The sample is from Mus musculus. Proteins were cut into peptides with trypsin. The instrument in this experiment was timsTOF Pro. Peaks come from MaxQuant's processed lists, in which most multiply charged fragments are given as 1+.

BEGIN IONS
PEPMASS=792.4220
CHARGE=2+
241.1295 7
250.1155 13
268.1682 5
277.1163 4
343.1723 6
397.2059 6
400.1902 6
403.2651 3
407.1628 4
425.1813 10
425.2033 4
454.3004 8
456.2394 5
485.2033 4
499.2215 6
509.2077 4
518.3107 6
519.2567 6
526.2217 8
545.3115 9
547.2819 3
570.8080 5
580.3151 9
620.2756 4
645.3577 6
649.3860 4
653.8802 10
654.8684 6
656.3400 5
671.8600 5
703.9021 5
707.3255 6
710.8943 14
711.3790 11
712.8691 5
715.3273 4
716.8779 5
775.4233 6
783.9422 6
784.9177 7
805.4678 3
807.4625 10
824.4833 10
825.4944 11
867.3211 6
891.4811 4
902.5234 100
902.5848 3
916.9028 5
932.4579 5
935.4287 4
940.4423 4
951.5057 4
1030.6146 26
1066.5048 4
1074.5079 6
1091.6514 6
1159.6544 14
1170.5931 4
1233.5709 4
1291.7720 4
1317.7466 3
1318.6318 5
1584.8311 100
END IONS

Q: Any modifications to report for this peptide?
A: Negative.

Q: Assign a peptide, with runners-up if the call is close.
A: YNFEKPFLWLAR, 0.99

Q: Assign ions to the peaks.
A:
- 545.3115: y4
- 805.4678: y6 +FL
- 902.5234: y7 +P
- 1030.6146: y8 +K
- 1159.6544: y9 +E
- 710.8943: y11++ +NF
- 425.1813: b3 +YNF
- 645.3577: y10-NH3++
- 250.1155: a2
- 519.2567: int(NFEK)

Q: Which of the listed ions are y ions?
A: y4, y6, y7, y8, y9 and y11.